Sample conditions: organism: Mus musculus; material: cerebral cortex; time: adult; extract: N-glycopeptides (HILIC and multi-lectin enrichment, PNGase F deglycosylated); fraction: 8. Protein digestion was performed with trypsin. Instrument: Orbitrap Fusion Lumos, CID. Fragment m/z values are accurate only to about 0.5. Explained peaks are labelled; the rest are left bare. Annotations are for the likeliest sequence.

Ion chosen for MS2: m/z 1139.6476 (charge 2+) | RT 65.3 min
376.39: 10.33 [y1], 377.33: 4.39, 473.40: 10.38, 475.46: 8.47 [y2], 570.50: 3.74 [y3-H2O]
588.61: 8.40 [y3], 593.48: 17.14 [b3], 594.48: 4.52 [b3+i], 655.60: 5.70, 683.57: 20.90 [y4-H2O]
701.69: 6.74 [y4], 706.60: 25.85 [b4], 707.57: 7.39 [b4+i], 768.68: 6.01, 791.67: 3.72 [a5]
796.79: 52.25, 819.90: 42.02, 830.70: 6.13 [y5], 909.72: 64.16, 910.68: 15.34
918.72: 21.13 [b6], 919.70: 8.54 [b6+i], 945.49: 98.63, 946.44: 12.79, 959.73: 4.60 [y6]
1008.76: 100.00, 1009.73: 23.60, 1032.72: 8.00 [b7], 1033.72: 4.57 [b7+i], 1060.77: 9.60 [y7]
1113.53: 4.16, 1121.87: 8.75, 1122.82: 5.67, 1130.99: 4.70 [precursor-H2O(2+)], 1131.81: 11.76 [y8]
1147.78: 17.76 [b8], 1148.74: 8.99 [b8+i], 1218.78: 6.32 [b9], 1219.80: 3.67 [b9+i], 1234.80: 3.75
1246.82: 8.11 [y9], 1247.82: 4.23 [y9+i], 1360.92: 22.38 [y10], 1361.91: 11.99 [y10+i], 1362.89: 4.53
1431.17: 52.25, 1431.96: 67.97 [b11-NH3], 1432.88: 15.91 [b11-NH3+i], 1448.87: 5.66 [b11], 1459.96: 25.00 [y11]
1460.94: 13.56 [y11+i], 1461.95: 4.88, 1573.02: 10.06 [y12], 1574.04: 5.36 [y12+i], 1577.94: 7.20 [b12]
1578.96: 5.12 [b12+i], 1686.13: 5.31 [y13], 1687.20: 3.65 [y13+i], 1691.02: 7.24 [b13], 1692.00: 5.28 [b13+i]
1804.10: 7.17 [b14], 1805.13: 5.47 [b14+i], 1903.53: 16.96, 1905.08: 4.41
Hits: {"(tmt)-FSELIVNN(deam)ATEELLVK(tmt)": "strong"}
PTMs: a TMT 6/10/11-plex tag on the N-terminus, deamidation on N8 and a TMT 6/10/11-plex tag on K16
Calculated monoisotopic mass: 2277.2874 Da
Share of listed intensity explained: 46%